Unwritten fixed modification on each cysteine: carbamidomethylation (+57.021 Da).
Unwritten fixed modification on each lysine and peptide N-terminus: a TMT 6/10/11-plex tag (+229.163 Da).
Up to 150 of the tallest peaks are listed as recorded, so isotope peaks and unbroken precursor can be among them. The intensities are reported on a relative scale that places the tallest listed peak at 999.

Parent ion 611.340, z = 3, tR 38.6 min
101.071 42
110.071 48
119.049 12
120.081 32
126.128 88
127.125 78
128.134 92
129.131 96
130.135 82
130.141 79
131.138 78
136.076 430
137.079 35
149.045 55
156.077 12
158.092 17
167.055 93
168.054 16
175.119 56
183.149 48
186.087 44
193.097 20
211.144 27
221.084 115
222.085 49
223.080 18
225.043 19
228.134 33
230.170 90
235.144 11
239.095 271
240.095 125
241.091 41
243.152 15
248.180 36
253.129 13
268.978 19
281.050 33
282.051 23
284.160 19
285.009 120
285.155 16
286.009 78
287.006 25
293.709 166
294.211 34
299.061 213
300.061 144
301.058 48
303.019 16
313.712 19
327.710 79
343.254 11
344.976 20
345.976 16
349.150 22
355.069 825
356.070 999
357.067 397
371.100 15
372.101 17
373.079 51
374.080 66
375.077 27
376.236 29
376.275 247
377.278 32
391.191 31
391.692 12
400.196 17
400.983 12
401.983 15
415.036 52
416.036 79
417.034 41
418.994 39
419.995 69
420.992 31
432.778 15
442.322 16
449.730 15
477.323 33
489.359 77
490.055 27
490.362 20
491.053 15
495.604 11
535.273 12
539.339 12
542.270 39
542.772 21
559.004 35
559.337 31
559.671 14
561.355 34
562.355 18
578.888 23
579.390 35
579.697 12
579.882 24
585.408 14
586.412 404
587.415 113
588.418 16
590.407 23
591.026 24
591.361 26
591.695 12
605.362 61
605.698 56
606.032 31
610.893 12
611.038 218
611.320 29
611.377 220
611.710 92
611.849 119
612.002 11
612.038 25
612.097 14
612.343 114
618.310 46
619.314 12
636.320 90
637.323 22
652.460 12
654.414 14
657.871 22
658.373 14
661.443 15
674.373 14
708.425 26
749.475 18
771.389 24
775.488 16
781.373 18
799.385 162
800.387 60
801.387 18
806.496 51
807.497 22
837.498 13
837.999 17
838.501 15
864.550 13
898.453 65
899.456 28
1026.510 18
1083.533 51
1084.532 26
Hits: {"SMSTYVQGYPLK": "confident"}
PTMs: only the fixed ones
Elemental formula: C78[13C]8H136N16[15N]2O23S
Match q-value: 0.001
Neutral mass: 1830.998 Da
Cleavage: one end was not made by the enzyme
Order taken from the database: S1-S3
Assigned peaks: imm(Q) 101.071 | reporter 126.128 | reporter 127.125 | reporter 128.134 | reporter 129.131 | reporter 130.135 | reporter 130.141 | reporter 131.138 | imm(Y) 136.076 | imm(Y) M+1 137.079 | whole tag 230.170 | int(VQG) 285.155 | y3++ 293.709 | y3++ M+1 294.211 | int(QGY) 349.150 | y1+ 376.275 | y1+ M+1 377.278 | y2+ 489.359 | y2+ M+1 490.362 | b3+ 535.273 | y3+ 586.412 | y3+ M+1 587.415 | y3+ M+2 588.418 | b4-H2O+ 618.310 | b4-H2O+ M+1 619.314 | b4+ 636.320 | b4+ M+1 637.323 | y4+ 749.475 | a5+ 771.389 | b5-H2O+ 781.373 | b5+ 799.385 | b5+ M+1 800.387 | b5+ M+2 801.387 | y5+ 806.496 | y5+ M+1 807.497 | b6+ 898.453 | b6+ M+1 899.456 | b7+ 1026.510 | b8+ 1083.533 | b8+ M+1 1084.532

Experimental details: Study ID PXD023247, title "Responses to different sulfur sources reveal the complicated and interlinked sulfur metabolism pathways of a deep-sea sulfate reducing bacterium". Sample source (organism): Oceanidesulfovibrio marinus. Sample details: run type: fraction series; strain: CS1; material: cells. The digest was prepared with trypsin. Fragmentation by HCD; spectra measured on Q Exactive Plus.